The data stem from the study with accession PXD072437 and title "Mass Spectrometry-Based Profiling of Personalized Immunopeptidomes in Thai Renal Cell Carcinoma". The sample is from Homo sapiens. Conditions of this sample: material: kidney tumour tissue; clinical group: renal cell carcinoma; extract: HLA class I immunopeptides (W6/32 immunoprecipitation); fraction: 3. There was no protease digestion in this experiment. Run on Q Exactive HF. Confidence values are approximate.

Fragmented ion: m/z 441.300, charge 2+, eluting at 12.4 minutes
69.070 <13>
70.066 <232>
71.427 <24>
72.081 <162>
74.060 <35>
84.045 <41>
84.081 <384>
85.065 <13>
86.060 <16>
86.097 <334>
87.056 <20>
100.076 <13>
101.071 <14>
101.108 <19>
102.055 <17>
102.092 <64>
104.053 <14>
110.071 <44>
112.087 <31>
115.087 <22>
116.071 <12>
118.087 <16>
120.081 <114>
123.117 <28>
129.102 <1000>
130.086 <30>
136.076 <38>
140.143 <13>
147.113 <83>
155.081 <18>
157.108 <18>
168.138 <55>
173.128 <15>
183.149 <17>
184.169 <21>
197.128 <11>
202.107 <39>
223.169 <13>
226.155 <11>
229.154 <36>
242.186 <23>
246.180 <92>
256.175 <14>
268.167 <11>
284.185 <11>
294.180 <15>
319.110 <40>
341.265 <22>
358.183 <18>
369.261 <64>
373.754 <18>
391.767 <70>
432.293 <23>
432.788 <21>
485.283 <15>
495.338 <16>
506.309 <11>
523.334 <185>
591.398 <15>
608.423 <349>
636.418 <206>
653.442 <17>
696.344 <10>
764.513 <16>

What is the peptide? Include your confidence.
RVLPGLKV
Match probability: 90%
Next best: RVPVAIKV (prob. 5%)

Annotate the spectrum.
imm P (70.07); imm V (72.08); imm K-NH3 (84.08); imm L/I (86.10); y1-H2O (100.08); imm K (101.11); imm R-NH3 (112.09); y1 (118.09); y2-NH3 (229.15); y2 (246.18); b2 (256.18); int(LPG) (268.17); a3 (341.27); b3 (369.26); b7-H2O(2+) (373.75); precursor-H2O(2+) (432.29); precursor-NH3(2+) (432.79); a5 (495.34); b5-NH3 (506.31); b5 (523.33); a6 (608.42); b6 (636.42); b7 (764.51)

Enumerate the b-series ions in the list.
b2, b3, b5, b6 and b7.

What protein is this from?
Proteasome subunit beta type-10 (PSMB10, P40306), residues 25 to 32.

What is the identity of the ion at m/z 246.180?
m/z 246.180 represents y2, namely the last 2 residues (KV), charge 1+.

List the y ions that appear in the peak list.
y1 and y2.